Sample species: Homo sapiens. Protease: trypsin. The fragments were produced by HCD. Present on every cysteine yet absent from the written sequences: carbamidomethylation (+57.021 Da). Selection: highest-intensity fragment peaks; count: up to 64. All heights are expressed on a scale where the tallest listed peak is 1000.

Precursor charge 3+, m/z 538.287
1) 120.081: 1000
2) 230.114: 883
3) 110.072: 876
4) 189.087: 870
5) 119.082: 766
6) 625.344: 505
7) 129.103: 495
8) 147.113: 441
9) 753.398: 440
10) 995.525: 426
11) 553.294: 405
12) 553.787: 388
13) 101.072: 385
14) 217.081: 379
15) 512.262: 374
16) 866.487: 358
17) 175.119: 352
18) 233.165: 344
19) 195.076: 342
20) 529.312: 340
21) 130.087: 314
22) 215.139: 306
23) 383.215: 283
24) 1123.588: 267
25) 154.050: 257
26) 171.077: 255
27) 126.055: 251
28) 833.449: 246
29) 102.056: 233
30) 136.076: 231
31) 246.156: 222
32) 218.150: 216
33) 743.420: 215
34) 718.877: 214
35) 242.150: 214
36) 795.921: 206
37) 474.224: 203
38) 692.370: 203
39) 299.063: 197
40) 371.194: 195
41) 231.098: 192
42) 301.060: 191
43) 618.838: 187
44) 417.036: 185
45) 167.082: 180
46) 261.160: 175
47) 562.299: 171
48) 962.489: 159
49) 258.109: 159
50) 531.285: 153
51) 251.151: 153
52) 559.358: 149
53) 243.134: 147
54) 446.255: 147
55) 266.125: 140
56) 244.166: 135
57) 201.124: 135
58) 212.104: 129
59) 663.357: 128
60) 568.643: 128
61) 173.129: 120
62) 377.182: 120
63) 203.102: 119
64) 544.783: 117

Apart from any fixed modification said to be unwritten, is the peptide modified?
No, none.

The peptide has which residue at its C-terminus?
Arginine (R).

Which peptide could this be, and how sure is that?
1. TQFLQELQLEHAR, 99%

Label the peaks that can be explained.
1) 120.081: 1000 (imm. F)
2) 230.114: 883 (b(2))
3) 110.072: 876 (imm. H)
4) 189.087: 870 (unknown)
5) 119.082: 766 (unknown)
6) 625.344: 505 (y(5))
7) 129.103: 495 (unknown)
8) 147.113: 441 (unknown)
9) 753.398: 440 (y(6))
10) 995.525: 426 (y(8))
11) 553.294: 405 (y(9)-H2O(2+))
12) 553.787: 388 (y(9)-NH3(2+))
13) 101.072: 385 (imm. Q)
14) 217.081: 379 (unknown)
15) 512.262: 374 (y(4))
16) 866.487: 358 (y(7))
17) 175.119: 352 (y(1))
18) 233.165: 344 (int(FL-CO))
19) 195.076: 342 (unknown)
20) 529.312: 340 (unknown)
21) 130.087: 314 (unknown)
22) 215.139: 306 (int(EL-CO))
23) 383.215: 283 (y(3))
24) 1123.588: 267 (y(9))
25) 154.050: 257 (unknown)
26) 171.077: 255 (unknown)
27) 126.055: 251 (unknown)
28) 833.449: 246 (unknown)
29) 102.056: 233 (imm. E)
30) 136.076: 231 (unknown)
31) 246.156: 222 (y(2))
32) 218.150: 216 (unknown)
33) 743.420: 215 (unknown)
34) 718.877: 214 (unknown)
35) 242.150: 214 (int(LQ))
36) 795.921: 206 (unknown)
37) 474.224: 203 (unknown)
38) 692.370: 203 (y(11)(2+))
39) 299.063: 197 (unknown)
40) 371.194: 195 (int(LQE))
41) 231.098: 192 (unknown)
42) 301.060: 191 (unknown)
43) 618.838: 187 (y(10)(2+))
44) 417.036: 185 (unknown)
45) 167.082: 180 (unknown)
46) 261.160: 175 (int(FL))
47) 562.299: 171 (y(9)(2+))
48) 962.489: 159 (unknown)
49) 258.109: 159 (int(QE))
50) 531.285: 153 (unknown)
51) 251.151: 153 (unknown)
52) 559.358: 149 (unknown)
53) 243.134: 147 (int(EL))
54) 446.255: 147 (unknown)
55) 266.125: 140 (unknown)
56) 244.166: 135 (unknown)
57) 201.124: 135 (unknown)
58) 212.104: 129 (b(2)-H2O)
59) 663.357: 128 (unknown)
60) 568.643: 128 (unknown)
61) 173.129: 120 (unknown)
62) 377.182: 120 (b(3))
63) 203.102: 119 (unknown)
64) 544.783: 117 (unknown)

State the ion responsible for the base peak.
The ion observed at m/z 120.081 is imm. F. It represents the immonium ion of phenylalanine.

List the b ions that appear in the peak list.
b2 and b3.